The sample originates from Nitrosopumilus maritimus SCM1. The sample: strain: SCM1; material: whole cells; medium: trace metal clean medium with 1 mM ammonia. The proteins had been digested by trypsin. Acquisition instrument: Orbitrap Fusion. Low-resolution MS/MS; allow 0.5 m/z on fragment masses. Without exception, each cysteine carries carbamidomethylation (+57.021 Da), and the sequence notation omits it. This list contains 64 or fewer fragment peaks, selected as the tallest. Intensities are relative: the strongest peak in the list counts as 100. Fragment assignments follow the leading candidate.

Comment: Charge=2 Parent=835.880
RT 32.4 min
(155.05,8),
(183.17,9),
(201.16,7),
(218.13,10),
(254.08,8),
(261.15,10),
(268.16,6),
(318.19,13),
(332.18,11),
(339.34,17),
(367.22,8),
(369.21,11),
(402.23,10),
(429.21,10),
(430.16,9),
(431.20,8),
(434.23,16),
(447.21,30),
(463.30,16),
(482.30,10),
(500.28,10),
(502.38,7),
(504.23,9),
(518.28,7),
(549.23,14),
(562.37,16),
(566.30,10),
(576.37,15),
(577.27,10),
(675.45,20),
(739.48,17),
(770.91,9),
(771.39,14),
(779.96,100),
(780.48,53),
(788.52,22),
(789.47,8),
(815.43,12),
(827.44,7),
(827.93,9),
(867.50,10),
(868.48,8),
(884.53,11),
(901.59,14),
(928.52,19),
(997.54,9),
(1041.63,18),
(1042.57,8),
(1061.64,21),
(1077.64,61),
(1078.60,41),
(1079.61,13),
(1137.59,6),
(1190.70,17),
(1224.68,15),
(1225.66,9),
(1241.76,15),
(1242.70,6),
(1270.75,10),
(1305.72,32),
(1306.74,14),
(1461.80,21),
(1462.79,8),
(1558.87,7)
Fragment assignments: b2-NH3+ at 201.16, b2+ at 218.13, y2+ at 261.15, b3+ at 332.18, b4-H2O+ at 429.21, y7++ at 434.23, b4+ at 447.21, y4+ at 463.30, a5+ at 566.30, y5+ at 576.37, y6+ at 739.48, y7+ at 867.50, y9+ at 1077.64, y9+ isotope at 1078.60, b10-H2O+ at 1190.70, y10+ at 1224.68, y10+ isotope at 1225.66
Ranked matches:
* CGNDFPIQYLSDNK, 0.99
Modified residues: only the fixed ones; Formula: C72H107N19O25S; Explained intensity: 31%; Bond coverage: 9 of 13; Protein: PfkB domain protein (Nmar_0922, A9A2A7); Species: Nitrosopumilus maritimus